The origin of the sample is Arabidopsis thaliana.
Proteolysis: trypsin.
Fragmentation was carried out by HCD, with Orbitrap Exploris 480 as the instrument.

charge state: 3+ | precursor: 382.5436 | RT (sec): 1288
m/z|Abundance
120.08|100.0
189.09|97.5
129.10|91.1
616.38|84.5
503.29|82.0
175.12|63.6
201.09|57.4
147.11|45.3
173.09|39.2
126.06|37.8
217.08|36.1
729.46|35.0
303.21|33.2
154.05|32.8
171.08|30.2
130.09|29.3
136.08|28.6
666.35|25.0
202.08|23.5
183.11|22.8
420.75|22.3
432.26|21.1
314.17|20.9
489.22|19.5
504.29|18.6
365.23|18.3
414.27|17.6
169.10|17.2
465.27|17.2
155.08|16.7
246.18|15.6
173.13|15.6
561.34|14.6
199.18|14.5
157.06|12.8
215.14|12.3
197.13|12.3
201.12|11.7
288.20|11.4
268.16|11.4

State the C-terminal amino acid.
It is arginine (R).

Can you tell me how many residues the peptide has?
Peptide length = 10 residues.

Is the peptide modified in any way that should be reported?
None to report.

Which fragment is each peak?
175.12 y1 +R
303.21 y2 +K
432.26 y3 +E
503.29 y4 +A
616.38 y5 +L
729.46 y6 +L
365.23 y6(2+)
465.27 y8(2+) +AE
217.08 b2 +SE
420.75 y7-H2O(2+)
189.09 a2
314.17 int AEL

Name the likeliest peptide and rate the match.
SEAELLAEKR
Match probability: 99%